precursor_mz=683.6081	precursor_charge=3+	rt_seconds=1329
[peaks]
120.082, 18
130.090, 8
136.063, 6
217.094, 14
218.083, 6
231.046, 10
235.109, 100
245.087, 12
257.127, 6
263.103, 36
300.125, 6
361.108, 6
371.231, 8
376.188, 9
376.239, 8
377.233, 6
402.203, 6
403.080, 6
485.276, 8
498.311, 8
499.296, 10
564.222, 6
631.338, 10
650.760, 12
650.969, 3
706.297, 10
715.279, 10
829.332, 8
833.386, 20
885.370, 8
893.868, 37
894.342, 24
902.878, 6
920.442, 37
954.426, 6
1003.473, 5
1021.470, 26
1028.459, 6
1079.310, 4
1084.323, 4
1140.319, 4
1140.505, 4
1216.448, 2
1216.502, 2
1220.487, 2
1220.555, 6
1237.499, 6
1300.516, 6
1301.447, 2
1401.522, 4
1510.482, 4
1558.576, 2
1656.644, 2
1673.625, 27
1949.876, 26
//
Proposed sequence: DFLDEC[+305.0682]TSSDDQQLK, fairly confident, 90%
Mods: glutathionylation on C6; Molecular formula: C81H125N21O37S2; Monoisotopic mass: 2047.7987 Da; Bonds covered: 8 of 14; Precursor neutral mass: 2047.802 Da
Ions assigned: imm(F) (120.082); a2 (235.109); b2 (263.103); y3-NH3 (371.231); b3 (376.188); y4-NH3 (499.296); y5 (631.338); y10++ (715.279); y7 (833.386); y13++ (893.868); y8 (920.442); y9-H2O (1003.473); y9 (1021.470); y11 (1558.576); y12 (1673.625)

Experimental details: Conditions of this sample: organism: Physcomitrella patens. Digestion enzyme: trypsin. The data come from TripleTOF 5600.